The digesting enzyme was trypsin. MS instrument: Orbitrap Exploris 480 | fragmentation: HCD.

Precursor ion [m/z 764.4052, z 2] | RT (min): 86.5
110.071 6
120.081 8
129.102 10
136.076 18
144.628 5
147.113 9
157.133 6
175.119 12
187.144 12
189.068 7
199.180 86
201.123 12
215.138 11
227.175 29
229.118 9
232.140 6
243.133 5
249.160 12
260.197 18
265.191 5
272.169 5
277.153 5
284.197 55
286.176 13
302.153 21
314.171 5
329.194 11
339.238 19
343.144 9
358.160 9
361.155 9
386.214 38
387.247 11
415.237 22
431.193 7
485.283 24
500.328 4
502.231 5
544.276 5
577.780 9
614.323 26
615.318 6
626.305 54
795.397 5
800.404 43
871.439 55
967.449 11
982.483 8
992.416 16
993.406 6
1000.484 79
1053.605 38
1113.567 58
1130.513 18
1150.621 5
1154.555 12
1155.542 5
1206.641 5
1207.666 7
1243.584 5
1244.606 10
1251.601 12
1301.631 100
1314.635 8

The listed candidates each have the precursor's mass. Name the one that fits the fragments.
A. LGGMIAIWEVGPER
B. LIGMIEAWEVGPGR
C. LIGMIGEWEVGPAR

Candidate B, LIGMIEAWEVGPGR.

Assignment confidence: confident
Fragment ions: 175.12 y_1; 232.14 y_2; 329.19 y_3; 386.21 y_4; 485.28 y_5; 614.32 y_6; 800.40 y_7; 871.44 y_8; 1000.48 y_9; 1113.57 y_10; 1244.61 y_11; 1301.63 y_12; 227.18 b_2; 284.20 b_3; 415.24 b_4; 199.18 a_2; 189.07 internal GM; 201.12 internal EV-28; 215.14 internal IE-28; 229.12 internal EV; 243.13 internal IE; 302.15 internal IGM; 314.17 internal IEA; 431.19 internal GMIE